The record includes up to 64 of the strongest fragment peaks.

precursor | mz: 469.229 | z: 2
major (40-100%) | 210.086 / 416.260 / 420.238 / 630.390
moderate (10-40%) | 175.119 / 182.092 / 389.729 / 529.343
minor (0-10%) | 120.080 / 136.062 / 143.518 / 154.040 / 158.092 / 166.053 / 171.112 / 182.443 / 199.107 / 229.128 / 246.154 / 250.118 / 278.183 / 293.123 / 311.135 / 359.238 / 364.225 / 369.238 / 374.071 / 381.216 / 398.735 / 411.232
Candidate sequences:
1. PKDT[+79.9663]GIAR - confident
Bonds covered: 4 of 7
Precursor neutral mass: 936.443 Da
Order not fixed by the main ion series: P1-T4
Fragment annotation: y1-NH3+ 158.09, y1+ 175.12, y2-NH3+ 229.13, y2+ 246.15, y3+ 359.24, y4+ 416.26, parent-H3PO4++ 420.24

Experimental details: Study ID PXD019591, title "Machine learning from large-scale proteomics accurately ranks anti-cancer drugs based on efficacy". The sample comes from Homo sapiens. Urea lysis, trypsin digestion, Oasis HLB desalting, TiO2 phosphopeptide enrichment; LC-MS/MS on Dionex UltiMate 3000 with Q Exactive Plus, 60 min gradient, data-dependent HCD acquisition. Sample conditions: material: cancer cell line. Proteins were proteolysed with trypsin. The instrument in this experiment was Q Exactive Plus.